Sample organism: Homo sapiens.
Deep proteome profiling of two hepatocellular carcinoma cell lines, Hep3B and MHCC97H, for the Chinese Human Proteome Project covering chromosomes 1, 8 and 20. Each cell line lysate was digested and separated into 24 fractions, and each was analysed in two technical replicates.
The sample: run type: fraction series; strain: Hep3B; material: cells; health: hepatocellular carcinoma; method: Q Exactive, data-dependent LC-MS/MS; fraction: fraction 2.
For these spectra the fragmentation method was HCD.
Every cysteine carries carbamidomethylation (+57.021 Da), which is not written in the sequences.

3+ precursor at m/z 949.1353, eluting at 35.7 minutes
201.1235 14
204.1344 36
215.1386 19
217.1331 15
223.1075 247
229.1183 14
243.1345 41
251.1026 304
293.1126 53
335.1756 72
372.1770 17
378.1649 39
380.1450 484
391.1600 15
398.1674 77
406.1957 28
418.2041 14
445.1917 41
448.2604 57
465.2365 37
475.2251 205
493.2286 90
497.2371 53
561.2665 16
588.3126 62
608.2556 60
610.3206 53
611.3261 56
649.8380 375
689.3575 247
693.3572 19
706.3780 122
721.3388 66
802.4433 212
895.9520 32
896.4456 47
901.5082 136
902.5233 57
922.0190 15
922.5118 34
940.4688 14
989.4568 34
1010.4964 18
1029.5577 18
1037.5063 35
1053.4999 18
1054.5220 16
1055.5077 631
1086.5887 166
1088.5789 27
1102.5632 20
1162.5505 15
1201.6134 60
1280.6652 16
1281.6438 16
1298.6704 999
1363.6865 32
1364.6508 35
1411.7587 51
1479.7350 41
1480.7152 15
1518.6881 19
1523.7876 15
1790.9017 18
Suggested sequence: (+42.01)-RAAASSSPERSYELPDGQVITIGNER
Match probability: 90%
Close rivals: nothing close
PTMs: acetylation on the N-terminus
Bond coverage: 12 of 25
From protein: Beta-actin-like protein 2 (ACTBL2, Q562R1)
Position in protein: 230-255
Order not shown by the fragments: R1-R10, S11-E13, N24-R26
Ion assignments: 418.2041 = y3, 475.2251 = y4, 588.3126 = y5, 689.3575 = y6, 802.4433 = y7, 901.5082 = y8, 1029.5577 = y9, 1086.5887 = y10, 1201.6134 = y11, 1298.6704 = y12, 649.8380 = y12^2+, 1411.7587 = y13, 706.3780 = y13^2+, 1790.9017 = y16, 895.9520 = y16^2+, 1055.5077 = b10, 1280.6652 = y12-H2O, 1281.6438 = y12-NH3, 1523.7876 = y14-NH3, 1037.5063 = b10-H2O, 215.1386 = IT internal, 223.1075 = SY-CO internal, 243.1345 = EL internal, 251.1026 = SY internal, 293.1126 = YE internal, 380.1450 = SYE internal, 398.1674 = PDGQ internal, 406.1957 = YEL internal, 493.2286 = SYEL internal, 497.2371 = PDGQV internal, 610.3206 = PDGQVI internal, 896.4456 = y16^2+ isotope